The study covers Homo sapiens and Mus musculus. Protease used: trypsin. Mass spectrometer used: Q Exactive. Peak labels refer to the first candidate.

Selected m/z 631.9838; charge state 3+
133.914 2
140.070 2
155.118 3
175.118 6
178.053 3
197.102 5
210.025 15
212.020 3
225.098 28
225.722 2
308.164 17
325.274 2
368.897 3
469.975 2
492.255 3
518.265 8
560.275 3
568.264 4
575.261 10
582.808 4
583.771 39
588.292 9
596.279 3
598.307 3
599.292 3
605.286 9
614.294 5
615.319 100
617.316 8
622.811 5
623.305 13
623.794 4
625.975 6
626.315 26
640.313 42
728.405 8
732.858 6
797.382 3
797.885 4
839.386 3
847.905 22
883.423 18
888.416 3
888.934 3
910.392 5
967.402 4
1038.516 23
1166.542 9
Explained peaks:
mz,ion
175.118,y1 +R
518.265,y5
728.405,y7 +IP
732.858,y14(2+)
797.382,y15(2+) +E
847.905,y16(2+) +T
883.423,y17(2+) +A
615.319,b6
308.164,b6(2+)
910.392,b9 +GSE[+21.9819]
1166.542,b11 +QK
583.771,b11(2+)
640.313,b12(2+) +I
839.386,y16-NH3(2+)
575.261,b11-NH3(2+)
625.975,precursor-H2O(3+)
626.315,precursor-NH3(3+)
797.885,y15(2+) iso1
Ranking:
1. KATEGQGSEQKIPGATNR plus a sodium ion in place of a proton (+21.982 Da), site not determined: fairly high, 90%